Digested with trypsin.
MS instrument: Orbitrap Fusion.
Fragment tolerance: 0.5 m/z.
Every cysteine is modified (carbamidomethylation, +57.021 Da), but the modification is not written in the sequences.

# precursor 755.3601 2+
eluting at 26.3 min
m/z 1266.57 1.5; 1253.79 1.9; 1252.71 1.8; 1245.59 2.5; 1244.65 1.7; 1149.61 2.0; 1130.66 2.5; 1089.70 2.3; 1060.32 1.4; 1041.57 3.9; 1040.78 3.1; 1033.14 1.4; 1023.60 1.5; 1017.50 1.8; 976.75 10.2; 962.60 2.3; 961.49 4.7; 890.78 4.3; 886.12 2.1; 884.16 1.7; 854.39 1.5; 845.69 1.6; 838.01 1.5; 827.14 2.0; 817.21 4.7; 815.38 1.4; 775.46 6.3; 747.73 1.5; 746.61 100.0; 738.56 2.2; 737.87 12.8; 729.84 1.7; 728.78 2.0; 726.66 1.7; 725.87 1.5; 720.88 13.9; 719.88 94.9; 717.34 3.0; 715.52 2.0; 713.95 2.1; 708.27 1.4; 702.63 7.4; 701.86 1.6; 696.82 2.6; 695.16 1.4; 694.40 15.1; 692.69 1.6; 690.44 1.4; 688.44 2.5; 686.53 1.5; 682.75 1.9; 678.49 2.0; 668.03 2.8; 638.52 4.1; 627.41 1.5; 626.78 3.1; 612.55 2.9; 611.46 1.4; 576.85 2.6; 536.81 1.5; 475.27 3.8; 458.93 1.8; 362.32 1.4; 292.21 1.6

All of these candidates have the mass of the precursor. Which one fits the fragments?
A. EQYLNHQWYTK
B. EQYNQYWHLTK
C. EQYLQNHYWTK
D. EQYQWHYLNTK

Candidate D, EQYQWHYLNTK.

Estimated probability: 0.99
Matched peaks: 475.27 is y4 | 626.78 is y9²⁺ | 638.52 is y5 | 717.34 is b5-H2O | 746.61 is precursor-H2O²⁺ | 775.46 is y6 | 961.49 is y7 | 962.60 is y7 isotope | 1089.70 is y8 | 1130.66 is b8-H2O | 1245.59 is b9-NH3